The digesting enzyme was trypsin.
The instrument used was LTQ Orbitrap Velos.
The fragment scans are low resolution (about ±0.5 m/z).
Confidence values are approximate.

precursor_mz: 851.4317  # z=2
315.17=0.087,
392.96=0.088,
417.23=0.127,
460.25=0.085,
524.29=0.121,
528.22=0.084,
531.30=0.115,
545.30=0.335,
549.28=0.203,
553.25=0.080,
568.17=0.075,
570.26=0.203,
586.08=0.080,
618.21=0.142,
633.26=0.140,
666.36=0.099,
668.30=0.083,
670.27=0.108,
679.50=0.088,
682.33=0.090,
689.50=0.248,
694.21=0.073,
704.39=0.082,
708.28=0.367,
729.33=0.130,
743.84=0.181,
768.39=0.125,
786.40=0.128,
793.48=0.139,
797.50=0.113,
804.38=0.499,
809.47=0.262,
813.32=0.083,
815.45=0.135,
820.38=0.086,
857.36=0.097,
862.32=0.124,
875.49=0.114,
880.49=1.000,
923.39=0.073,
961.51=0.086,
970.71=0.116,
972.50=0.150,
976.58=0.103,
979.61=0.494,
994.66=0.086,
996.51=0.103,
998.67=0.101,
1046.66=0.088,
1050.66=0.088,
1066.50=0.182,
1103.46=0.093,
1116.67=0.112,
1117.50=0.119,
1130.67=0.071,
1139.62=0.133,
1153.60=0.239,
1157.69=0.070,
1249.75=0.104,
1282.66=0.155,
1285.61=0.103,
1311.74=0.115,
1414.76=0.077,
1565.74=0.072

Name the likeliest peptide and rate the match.
AAFTSASSVATYQELR (secure, 99%)

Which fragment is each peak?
{"y3": 417.23, "y4": 545.30, "y5": 708.28, "y6": 809.47, "y7": 880.49, "y8": 979.61, "y9": 1066.50, "y10": 1153.60, "y12": 1311.74, "b6": 549.28, "b12": 1157.69, "b13": 1285.61, "b14": 1414.76, "y8-H2O": 961.51, "y10-H2O 2+": 568.17, "b5-H2O": 460.25, "b6-H2O": 531.30, "b7-H2O": 618.21, "b9-H2O": 804.38, "b10-H2O": 875.49, "b12-H2O": 1139.62}

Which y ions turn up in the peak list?
y3, y4, y5, y6, y7, y8, y9, y10 and y12.

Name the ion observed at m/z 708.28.
Peak m/z 708.28 -> y5: the last 5 residues (YQELR), charge 1+.

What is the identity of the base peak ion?
The ion at m/z 880.49 is y7, corresponding to the last 7 residues (ATYQELR), charge 1+.